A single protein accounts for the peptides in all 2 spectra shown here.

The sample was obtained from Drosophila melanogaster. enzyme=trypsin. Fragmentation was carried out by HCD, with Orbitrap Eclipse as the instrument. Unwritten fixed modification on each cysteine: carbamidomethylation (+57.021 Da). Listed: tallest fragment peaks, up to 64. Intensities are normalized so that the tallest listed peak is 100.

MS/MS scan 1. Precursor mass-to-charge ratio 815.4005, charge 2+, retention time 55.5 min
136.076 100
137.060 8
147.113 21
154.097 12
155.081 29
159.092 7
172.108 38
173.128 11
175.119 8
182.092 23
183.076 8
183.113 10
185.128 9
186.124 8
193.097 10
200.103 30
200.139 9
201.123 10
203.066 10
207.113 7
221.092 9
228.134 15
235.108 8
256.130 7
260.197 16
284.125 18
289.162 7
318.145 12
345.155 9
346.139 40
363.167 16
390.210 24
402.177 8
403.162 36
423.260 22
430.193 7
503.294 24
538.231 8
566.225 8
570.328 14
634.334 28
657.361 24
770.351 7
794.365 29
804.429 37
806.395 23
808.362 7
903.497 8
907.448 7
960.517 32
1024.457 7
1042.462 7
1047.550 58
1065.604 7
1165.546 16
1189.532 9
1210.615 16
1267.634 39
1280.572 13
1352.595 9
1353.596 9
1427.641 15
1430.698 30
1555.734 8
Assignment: QAYGYSGVFSFYIK [almost certain]
Explained peaks: Y immonium (136.076) | y1 (147.113) | a2 (172.108) | b2-H2O (182.092) | b2-NH3 (183.076) | YG-CO internal (193.097) | b2 (200.103) | AY-CO internal (207.113) | YG internal (221.092) | AY internal (235.108) | y2 (260.197) | b3-H2O (345.155) | b3-NH3 (346.139) | b3 (363.167) | b4-H2O (402.177) | b4-NH3 (403.162) | y3 (423.260) | b5-NH3 (566.225) | y4 (570.328) | y5 (657.361) | y6 (804.429) | prec-H2O++ (806.395) | b8-H2O (808.362) | y7 (903.497) | y8 (960.517) | b10-H2O (1042.462) | y9 (1047.550) | b11-H2O (1189.532) | y10 (1210.615) | y11 (1267.634) | b12-H2O (1352.595) | b12-H2O 13C (1353.596) | y12 (1430.698)

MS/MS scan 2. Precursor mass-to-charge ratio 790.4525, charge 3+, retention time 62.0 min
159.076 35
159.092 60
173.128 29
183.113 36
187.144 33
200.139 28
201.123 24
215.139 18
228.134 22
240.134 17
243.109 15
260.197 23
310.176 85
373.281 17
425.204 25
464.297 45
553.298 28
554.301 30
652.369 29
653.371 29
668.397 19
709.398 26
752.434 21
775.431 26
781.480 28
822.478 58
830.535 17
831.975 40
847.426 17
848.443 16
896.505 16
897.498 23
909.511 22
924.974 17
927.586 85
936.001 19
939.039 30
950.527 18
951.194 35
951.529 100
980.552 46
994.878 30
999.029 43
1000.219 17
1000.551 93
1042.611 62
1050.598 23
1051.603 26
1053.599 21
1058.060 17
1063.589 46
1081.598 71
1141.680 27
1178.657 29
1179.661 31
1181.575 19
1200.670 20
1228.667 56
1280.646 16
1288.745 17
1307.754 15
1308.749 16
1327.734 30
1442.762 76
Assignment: (-17.03)-QVATRLGISATFVDPTKLDLIK [almost certain]
Explained peaks: IS-CO internal (173.128) | a2 (183.113) | y3++ (187.144) | IS internal (201.123) | y2 (260.197) | y3 (373.281) | y8++ (464.297) | PTKLDL internal (668.397) | b7 (709.398) | b8 (822.478) | y7 (830.535) | b9 (909.511) | y8 (927.586) | b10 (980.552) | b19++ (999.029) | y9 (1042.611) | a11 (1053.599) | b11-H2O (1063.589) | b11 (1081.598) | y10 (1141.680) | a12 (1200.670) | b12 (1228.667) | y11 (1288.745) | b13 (1327.734) | b14 (1442.762)
Probable second peptide in the scan: SAFGNVNRWFVTILNQKQVQAVVKDYK/4 at m/z 788.93, with b2 (159.076) | y2 (310.176) | y3 (425.204) | y4 (553.298) | y5 (652.369) | y8 (950.527)

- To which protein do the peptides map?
  cystathionine gamma-lyase (Cth, O97121).

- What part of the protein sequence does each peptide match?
  QVATRLGISATFVDPTKLDLIK (115-136), QAYGYSGVFSFYIK (299-312).

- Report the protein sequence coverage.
  Sequence coverage is 9% (36 of 393 residues).